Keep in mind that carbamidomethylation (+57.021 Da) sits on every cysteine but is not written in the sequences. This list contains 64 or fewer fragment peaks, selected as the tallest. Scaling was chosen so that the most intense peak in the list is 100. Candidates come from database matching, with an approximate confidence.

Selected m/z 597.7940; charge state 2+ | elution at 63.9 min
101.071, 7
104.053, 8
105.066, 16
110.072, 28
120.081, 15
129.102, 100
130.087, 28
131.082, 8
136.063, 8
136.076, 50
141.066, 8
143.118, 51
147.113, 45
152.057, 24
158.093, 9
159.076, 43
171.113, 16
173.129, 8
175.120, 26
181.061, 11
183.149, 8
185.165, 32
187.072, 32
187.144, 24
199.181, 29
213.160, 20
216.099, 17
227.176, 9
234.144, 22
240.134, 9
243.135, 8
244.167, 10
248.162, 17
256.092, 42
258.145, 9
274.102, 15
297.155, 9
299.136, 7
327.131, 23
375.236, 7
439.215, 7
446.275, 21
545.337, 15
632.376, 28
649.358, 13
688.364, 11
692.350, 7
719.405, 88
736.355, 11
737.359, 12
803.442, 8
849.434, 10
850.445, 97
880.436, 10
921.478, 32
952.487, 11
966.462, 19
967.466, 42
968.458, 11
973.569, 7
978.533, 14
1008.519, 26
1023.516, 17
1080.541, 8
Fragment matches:
  104.053 imm M
  158.093 y1-NH3
  159.076 a2
  175.120 y1
  187.072 b2
  240.134 internal SVA-H2O
  256.092 b3-H2O
  258.145 internal SVA
  274.102 b3
  327.131 b4-H2O
  375.236 y3
  446.275 y4
  545.337 y5
  632.376 y6
  719.405 y7
  850.445 y8
  921.478 y9
  1008.519 y10
Putative IDs: {"N[Deamidated]ASAMSSVALSR": "strong, 95%"}
Modified residues: deamidation on N1 | Chemical formula: C47H83N15O19S | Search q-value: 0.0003 | Measured neutral mass: 1193.573 Da

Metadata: The sample was taken from Helicobacter cinaedi CCUG 18818 = ATCC BAA-847. Sample details: strain: ATCC BAA-847. The sample was digested using trypsin. The instrument in this experiment was Q Exactive HF.